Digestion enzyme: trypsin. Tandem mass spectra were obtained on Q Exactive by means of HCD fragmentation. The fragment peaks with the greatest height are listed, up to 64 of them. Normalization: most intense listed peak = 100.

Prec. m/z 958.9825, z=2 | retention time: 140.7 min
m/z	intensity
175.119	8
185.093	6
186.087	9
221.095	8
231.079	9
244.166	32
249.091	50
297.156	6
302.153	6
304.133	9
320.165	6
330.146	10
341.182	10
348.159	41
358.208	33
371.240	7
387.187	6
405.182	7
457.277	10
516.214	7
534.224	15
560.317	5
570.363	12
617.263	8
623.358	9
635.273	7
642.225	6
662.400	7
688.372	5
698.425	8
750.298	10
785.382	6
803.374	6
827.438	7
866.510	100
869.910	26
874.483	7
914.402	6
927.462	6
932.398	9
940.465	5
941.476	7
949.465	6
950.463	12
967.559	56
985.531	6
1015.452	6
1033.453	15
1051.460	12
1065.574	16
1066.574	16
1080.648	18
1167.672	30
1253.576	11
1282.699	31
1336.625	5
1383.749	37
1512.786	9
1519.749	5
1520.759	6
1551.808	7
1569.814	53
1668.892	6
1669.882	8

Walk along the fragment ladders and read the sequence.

Precursor m/z = 958.9825, charge = 2+, neutral mass = 1915.950 Da.

Here is the y series, read from the C-terminus and starting from water plus a proton (19.018):
y2 244.166: +225.148 = possibly K + P (order not shown)
y3 358.208: +114.042 = N
y4 457.277: +99.069 = V
y5 570.363: +113.086 = L/I
y6 698.425: +128.062 = Q
y8 866.510: +168.085 = possibly A + P (order not shown)
y9 967.559: +101.049 = T
y10 1080.648: +113.089 = L/I
y11 1167.672: +87.024 = S
y12 1282.699: +115.027 = D
y13 1383.749: +101.050 = T
y14 1512.786: +129.037 = E
y15 1569.814: +57.028 = G
y16 1668.892: +99.078 = V
MH+ - last y ion: 248.07 = possibly M(+15.99) + T (order not shown)

Start at 1.007 (a proton) and follow the b series from the N-terminus:
b2 249.091: +248.084 = possibly M(+15.99) + T (order not shown)
b3 348.159: +99.068 = V
b4 405.182: +57.023 = G
b5 534.224: +129.042 = E
b6 635.273: +101.049 = T
b7 750.298: +115.025 = D
b 1051.460: +301.162 = an open gap

These steps get as far as {248.084}VGETDSLT{168.085}QLVN{225.148}, leaving the gaps open. I and L are not distinguished.

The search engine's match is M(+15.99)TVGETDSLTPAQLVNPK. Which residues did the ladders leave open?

Gap 248.084 -> M(+15.99)T (248.083)
Gap 168.085 -> PA (168.090)
Gap 225.148 -> PK (225.148)
Total: 1915.956 Da calculated, 1915.950 Da from the precursor.

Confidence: firm
Identified fragments: 866.510 -> y8, 967.559 -> y9, 1569.814 -> y15, 249.091 -> b2, 348.159 -> b3, 1383.749 -> y13, 358.208 -> y3, 244.166 -> y2, 1282.699 -> y12, 1167.672 -> y11, 1080.648 -> y10, 534.224 -> b5, 1033.453 -> b10-H2O, 570.363 -> y5, 1051.460 -> b10, 457.277 -> y4, 750.298 -> b7, 341.182 -> y3-NH3, 330.146 -> b3-H2O, 1512.786 -> y14, 231.079 -> b2-H2O, 932.398 -> b9-H2O, 221.095 -> a2, 1669.882 -> y16 iso1, 698.425 -> y6, 617.263 -> b6-H2O, 516.214 -> b5-H2O, 635.273 -> b6, 405.182 -> b4, 1551.808 -> y15-H2O, 297.156 -> internal-PAQ, 1668.892 -> y16, 387.187 -> internal-TVGE, 185.093 -> b2-CH4SO, 320.165 -> a3